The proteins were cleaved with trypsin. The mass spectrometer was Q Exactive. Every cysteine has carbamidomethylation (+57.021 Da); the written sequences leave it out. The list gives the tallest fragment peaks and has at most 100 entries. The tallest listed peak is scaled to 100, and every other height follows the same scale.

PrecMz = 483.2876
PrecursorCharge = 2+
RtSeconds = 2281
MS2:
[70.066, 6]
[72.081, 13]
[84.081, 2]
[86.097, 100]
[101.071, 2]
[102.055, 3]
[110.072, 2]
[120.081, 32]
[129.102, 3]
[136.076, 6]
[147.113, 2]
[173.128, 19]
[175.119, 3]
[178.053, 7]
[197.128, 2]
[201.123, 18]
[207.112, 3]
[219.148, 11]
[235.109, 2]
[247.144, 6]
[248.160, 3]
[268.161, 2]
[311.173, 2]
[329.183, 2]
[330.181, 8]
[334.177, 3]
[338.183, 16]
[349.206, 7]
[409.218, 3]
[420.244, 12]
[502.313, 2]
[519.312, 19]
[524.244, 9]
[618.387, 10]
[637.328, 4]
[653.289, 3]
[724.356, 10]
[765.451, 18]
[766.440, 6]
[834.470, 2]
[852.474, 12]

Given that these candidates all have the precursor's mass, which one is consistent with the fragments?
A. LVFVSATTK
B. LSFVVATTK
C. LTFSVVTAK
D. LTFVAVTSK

Answer: B (LSFVVATTK). Counting the matched b and y ions gives 5 for A, 9 for B, 2 for C and 2 for D.

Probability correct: 99%
Fragment ions: 72.08 -> immonium V | 84.08 -> immonium K-NH3 | 86.10 -> immonium L/I | 120.08 -> immonium F | 129.10 -> y1-H2O | 147.11 -> y1 | 173.13 -> a2 | 201.12 -> b2 | 207.11 -> int(SF-CO) | 219.15 -> int(FV-CO) | 235.11 -> int(SF) | 247.14 -> int(FV) | 248.16 -> y2 | 330.18 -> b3-H2O | 334.18 -> int(SFV) | 349.21 -> y3 | 420.24 -> y4 | 519.31 -> y5 | 618.39 -> y6 | 765.45 -> y7 | 834.47 -> y8-H2O | 852.47 -> y8